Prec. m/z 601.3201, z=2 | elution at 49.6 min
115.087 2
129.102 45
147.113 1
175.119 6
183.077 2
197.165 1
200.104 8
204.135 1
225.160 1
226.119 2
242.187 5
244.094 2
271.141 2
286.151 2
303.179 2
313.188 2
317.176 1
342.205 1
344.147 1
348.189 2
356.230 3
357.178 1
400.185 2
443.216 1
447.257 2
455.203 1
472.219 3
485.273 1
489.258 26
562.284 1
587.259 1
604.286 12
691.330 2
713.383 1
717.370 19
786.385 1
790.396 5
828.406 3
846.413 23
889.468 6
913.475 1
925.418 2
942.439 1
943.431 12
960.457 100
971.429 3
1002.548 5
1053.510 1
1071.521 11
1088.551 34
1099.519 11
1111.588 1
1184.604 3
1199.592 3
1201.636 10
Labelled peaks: 175.119 -> y1+; 225.160 -> b2-NH3+; 242.187 -> b2+; 244.094 -> int. NE; 286.151 -> y2-NH3+; 303.179 -> y2+; 348.189 -> b6-H2O++; 356.230 -> b3+; 357.178 -> int. NEL; 472.219 -> y7-NH3++; 485.273 -> b4+; 489.258 -> y3+; 587.259 -> y4-NH3+; 604.286 -> y4+; 713.383 -> b6+; 717.370 -> y5+; 828.406 -> y6-H2O+; 846.413 -> y6+; 942.439 -> y7-H2O+; 943.431 -> y7-NH3+; 960.457 -> y7+; 1071.521 -> y8-NH3+; 1088.551 -> y8+; 1201.636 -> p+
Leading candidate: IKNELDWQR [99%]
Chemical formula: C53H84N16O16
Precursor mass error: +0.4 ppm
Backbone bonds with an ion: 8 of 8
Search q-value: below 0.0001
Protein match: Tektin (g.25433, A0A1B6GWJ6)
Residues: 277-285
Precursor neutral mass: 1200.626 Da
Stretches of unproven order: none

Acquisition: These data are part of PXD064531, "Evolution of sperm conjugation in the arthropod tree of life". Conditions of this sample: organism: Cuerna striata; material: spermatostyles (pooled from several males); extract: SDS-PAGE gel slice, in-gel tryptic digest; fraction: gel slice 2. Digested with trypsin. Recorded on Orbitrap Fusion Lumos.